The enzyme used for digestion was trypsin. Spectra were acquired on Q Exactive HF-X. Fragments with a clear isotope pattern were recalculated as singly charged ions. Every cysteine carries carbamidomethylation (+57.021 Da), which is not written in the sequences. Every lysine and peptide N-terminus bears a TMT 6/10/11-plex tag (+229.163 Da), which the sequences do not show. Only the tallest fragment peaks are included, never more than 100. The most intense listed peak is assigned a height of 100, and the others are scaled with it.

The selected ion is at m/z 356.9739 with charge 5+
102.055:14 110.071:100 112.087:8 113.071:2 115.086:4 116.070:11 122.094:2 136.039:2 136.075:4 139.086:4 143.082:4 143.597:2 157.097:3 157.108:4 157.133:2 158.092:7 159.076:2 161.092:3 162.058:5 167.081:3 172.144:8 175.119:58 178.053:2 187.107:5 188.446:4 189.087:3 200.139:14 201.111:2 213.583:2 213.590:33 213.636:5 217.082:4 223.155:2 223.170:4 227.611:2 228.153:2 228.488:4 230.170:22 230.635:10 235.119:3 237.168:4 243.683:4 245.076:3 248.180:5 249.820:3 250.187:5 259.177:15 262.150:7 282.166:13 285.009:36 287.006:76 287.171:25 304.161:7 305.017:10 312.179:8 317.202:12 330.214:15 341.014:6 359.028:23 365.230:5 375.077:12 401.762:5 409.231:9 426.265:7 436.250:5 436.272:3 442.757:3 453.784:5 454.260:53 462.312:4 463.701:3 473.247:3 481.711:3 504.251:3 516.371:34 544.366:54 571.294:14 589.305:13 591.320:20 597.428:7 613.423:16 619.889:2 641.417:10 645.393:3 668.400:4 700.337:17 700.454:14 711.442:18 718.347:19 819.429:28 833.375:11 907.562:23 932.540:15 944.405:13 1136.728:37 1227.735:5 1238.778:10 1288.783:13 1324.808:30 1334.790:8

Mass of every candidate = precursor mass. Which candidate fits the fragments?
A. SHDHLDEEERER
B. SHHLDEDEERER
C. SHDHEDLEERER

Final answer: B, SHHLDEDEERER. Per candidate, the matched b and y ions number 9 for A, 11 for B and 7 for C.

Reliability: high, 99%
Peak labels:
E immonium 102.055
H immonium 110.071
R-NH3 immonium 112.087
y1-H2O 157.108
y1-NH3 158.092
y1 175.119
tag ion 230.170
y3++ 230.635
y2 304.161
b1 317.202
a2 426.265
b2-H2O 436.250
b2 454.260
y7++ 481.711
y4-H2O 571.294
y4 589.305
b3 591.320
y5-H2O 700.337
y5 718.347
b5 819.429
y6 833.375
y7-H2O 944.405